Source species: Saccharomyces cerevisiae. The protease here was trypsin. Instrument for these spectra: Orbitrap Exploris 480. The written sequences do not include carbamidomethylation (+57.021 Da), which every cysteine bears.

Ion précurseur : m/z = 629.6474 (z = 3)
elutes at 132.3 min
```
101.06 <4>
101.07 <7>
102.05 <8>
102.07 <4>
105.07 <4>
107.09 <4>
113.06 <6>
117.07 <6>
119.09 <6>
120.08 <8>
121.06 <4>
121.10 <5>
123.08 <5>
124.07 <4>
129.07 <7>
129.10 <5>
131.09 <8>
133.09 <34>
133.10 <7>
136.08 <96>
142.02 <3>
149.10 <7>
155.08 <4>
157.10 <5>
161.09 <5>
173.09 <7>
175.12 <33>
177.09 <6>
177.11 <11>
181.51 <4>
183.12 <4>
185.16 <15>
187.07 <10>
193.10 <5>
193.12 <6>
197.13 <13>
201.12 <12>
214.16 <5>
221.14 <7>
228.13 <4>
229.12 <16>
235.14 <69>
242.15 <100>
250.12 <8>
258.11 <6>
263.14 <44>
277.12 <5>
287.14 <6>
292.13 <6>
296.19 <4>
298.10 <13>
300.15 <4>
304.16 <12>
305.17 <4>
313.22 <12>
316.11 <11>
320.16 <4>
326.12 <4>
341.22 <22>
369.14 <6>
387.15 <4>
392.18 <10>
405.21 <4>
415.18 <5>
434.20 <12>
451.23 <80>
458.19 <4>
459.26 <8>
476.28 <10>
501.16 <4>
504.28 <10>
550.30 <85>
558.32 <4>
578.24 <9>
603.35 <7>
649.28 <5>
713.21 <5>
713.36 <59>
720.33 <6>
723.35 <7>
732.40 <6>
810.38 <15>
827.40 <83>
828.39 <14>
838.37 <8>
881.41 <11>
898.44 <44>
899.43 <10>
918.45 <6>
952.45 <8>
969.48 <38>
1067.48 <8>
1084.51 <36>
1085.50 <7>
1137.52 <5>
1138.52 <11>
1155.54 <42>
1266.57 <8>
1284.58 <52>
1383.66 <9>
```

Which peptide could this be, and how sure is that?
GALVYVEADAANYVFER
How sure: 99%

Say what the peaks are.
101.07 [a2], 102.05 [imm(E)], 120.08 [imm(F)], 129.07 [b2], 136.08 [imm(Y)], 175.12 [y1], 187.07 [AD internal], 201.12 [VE-CO internal], 214.16 [a3], 229.12 [VE internal], 235.14 [VY-CO internal], 242.15 [b3], 258.11 [ADA internal], 263.14 [VY internal], 277.12 [FE internal], 287.14 [y2-NH3], 298.10 [EAD-H2O internal], 300.15 [VEA internal], 304.16 [y2], 313.22 [a4], 316.11 [EAD internal], 341.22 [b4], 387.15 [EADA internal], 392.18 [YVE internal], 415.18 [VEAD internal], 434.20 [y3-NH3], 451.23 [y3], 476.28 [a5], 504.28 [b5], 550.30 [y4], 603.35 [b6], 713.36 [y5], 732.40 [b7], 810.38 [y6-NH3], 827.40 [y6], 881.41 [y7-NH3], 898.44 [y7], 918.45 [b9], 952.45 [y8-NH3], 969.48 [y8], 1067.48 [y9-NH3], 1084.51 [y9], 1137.52 [y10-H2O], 1138.52 [y10-NH3], 1155.54 [y10], 1266.57 [y11-H2O], 1284.58 [y11], 1383.66 [y12]

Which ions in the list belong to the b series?
b2, b3, b4, b5, b6, b7 and b9.

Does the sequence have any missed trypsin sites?
Zero missed sites.

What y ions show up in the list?
y1, y2, y3, y4, y5, y6, y7, y8, y9, y10, y11 and y12.